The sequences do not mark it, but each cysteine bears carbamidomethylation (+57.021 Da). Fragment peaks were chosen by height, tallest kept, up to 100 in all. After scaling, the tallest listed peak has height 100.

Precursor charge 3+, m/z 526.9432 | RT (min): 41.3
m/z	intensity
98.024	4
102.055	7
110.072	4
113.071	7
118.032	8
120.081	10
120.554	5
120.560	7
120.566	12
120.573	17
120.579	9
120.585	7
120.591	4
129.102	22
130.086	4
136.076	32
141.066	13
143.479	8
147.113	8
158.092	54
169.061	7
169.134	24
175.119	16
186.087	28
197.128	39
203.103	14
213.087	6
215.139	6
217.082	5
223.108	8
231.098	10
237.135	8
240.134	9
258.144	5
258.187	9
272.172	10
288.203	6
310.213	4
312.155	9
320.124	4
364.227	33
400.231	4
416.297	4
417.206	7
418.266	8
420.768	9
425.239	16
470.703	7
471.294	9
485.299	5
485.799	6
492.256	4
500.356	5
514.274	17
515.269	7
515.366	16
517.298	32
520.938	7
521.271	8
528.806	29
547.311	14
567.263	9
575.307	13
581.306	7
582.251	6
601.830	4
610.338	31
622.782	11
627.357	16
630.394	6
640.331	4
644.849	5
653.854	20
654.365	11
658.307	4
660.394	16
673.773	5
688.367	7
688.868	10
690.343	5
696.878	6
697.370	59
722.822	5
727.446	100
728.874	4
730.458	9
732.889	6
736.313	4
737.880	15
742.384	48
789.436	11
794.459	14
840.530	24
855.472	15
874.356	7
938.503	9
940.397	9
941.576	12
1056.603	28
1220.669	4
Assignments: 136.076 = Y immonium, 158.092 = a2, 169.061 = b2-NH3, 175.119 = y1, 186.087 = b2, 197.128 = int. TL-H2O, 213.087 = int. PD, 215.139 = int. TL, 217.082 = int. N(deam)T, 258.187 = y4(2+), 288.203 = y2, 312.155 = int. PDV, 364.227 = y6(2+), 416.297 = y3, 420.768 = y7(2+), 425.239 = int. LPDV, 471.294 = y8(2+), 515.366 = y4, 520.938 = precursor-H2O(3+), 521.271 = precursor-NH3(3+), 528.806 = y9(2+), 601.830 = y10-NH3(2+), 610.338 = y10(2+), 630.394 = y5, 644.849 = y11-H2O(2+), 653.854 = y11(2+), 688.367 = y12-H2O(2+), 688.868 = y12-H2O(2+) 13C, 697.370 = y12(2+), 727.446 = y6, 732.889 = y13(2+), 840.530 = y7, 941.576 = y8, 1056.603 = y9
Peptide: NASSYN(deam)TLPDVKLR 99%
Mods: deamidation on N6
Elemental formula: C68H111N19O24
Precursor error: +1.8 ppm
Cleavages seen: 13 of 13
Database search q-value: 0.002
Protein: Mitotic chromosome and X-chromosome-associated protein mix-1 (mix-1, Q09591)
Position in protein: 591-604

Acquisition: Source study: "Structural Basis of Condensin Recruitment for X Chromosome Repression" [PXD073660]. Species: Caenorhabditis elegans. Conditions of this sample: treatment: BS3 cross-linking; dose: 0.5 mM BS3; extract: in-gel trypsin digest of cross-linked bands. Proteolytic enzyme: trypsin. MS/MS acquired on Orbitrap Ascend.